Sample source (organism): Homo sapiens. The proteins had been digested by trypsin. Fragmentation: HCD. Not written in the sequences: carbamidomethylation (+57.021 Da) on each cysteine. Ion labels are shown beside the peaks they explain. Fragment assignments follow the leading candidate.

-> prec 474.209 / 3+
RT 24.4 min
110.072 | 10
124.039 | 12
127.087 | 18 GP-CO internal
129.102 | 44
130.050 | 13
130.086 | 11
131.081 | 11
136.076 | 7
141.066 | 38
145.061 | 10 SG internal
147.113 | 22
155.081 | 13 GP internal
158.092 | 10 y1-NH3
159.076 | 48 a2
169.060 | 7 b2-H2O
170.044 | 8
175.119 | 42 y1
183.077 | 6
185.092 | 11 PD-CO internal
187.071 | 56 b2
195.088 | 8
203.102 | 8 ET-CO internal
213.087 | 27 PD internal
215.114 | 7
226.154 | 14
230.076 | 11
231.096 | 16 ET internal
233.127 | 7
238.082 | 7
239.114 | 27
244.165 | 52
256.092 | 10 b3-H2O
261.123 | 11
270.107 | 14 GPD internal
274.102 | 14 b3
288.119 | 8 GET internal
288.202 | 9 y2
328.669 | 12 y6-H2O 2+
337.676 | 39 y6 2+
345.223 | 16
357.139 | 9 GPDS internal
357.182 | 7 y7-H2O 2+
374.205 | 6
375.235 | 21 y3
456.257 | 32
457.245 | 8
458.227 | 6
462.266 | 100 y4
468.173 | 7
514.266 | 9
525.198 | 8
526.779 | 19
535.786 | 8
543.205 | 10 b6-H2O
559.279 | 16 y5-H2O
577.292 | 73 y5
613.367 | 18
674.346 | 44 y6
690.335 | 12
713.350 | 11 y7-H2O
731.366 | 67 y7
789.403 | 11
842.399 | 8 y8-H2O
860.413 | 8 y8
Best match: GESGETEGPDSSLR, high
PTMs: none
Source protein: Zinc finger protein 169 (ZNF169, Q14929)
Neutral mass: 1419.605 Da
Order not shown by the fragments: G1-E2, G4-T6